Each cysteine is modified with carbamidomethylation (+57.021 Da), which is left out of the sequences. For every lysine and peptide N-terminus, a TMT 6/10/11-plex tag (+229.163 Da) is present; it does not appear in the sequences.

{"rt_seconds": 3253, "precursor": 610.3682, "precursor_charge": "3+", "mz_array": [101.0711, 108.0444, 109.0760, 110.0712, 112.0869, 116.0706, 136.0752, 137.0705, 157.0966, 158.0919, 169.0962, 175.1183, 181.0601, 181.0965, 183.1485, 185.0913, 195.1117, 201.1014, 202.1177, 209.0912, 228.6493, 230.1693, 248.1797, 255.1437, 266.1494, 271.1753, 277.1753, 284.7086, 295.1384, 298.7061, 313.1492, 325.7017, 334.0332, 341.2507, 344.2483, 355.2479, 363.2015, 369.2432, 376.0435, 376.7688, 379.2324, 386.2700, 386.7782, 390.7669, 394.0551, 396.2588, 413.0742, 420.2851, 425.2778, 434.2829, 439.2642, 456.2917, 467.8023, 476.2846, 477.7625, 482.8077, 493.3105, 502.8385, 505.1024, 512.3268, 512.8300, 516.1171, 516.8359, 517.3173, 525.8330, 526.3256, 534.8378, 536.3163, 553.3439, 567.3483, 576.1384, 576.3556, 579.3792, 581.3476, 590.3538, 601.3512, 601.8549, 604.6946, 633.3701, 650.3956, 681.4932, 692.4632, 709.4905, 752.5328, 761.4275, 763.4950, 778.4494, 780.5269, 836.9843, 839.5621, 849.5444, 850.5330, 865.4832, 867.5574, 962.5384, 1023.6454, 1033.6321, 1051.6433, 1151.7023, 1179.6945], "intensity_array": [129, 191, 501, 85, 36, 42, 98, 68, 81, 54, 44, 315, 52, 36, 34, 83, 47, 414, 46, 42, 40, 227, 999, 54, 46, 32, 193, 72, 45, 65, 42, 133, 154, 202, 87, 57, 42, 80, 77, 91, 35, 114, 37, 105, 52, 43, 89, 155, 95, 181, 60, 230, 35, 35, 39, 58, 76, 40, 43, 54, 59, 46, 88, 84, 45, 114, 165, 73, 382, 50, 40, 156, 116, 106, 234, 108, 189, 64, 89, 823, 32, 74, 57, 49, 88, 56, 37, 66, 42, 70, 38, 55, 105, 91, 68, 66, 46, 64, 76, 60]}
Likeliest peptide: RPLIASPSQPPPALR, confident, 99%
Theoretical neutral mass: 1828.0886 Da
Explained intensity: 54%
Backbone bonds with an ion: 11 of 14
Residues the ladder does not order: P2-L3, P12-L14
Fragment annotation: immonium Q (101.0711); immonium R-NH3 (112.0869); internal SP-CO (157.0966); y1-NH3 (158.0919); internal PA (169.0962); y1 (175.1183); internal SP (185.0913); internal PP (195.1117); y4²⁺ (228.6493); whole tag (230.1693); internal PPA (266.1494); y2-NH3 (271.1753); y5²⁺ (277.1753); internal PSQ-H2O (295.1384); b3²⁺ (298.7061); internal PSQ (313.1492); y6²⁺ (325.7017); b4²⁺ (355.2479); internal PPPA (363.2015); internal PPAL (379.2324); b1 (386.2700); b5²⁺ (390.7669); b6-H2O²⁺ (425.2778); b6²⁺ (434.2829); y4-NH3 (439.2642); y4 (456.2917); internal PPPAL (476.2846); b7²⁺ (482.8077); b8-H2O²⁺ (517.3173); b8²⁺ (526.3256); y5-NH3 (536.3163); y5 (553.3439); b3-NH3 (579.3792); b9-H2O²⁺ (581.3476); b9²⁺ (590.3538); prec-NH3³⁺ (604.6946); y6-NH3 (633.3701); y6 (650.3956); a4 (681.4932); b4-NH3 (692.4632); b4 (709.4905); a5 (752.5328); y7-NH3 (761.4275); b5-NH3 (763.4950); y7 (778.4494); b5 (780.5269); a6 (839.5621); b6-H2O (849.5444); b6-NH3 (850.5330); y8 (865.4832); b6 (867.5574); y9 (962.5384); a8 (1023.6454); b8-H2O (1033.6321); b8 (1051.6433); a9 (1151.7023); b9 (1179.6945)

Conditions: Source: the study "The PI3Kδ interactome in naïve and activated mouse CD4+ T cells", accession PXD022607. Derived from Mus musculus. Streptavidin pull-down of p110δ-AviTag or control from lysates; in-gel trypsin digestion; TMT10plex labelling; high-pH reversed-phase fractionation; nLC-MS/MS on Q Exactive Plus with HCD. Experimental condition: material: CD4+ T cell blasts; extract: streptavidin affinity purification; mixed: p110δ-AviTag vs control pull-down, unstimulated vs TCR-stimulated. Enzyme used for proteolysis: trypsin. MS2 spectra: HCD, acquired on Q Exactive Plus.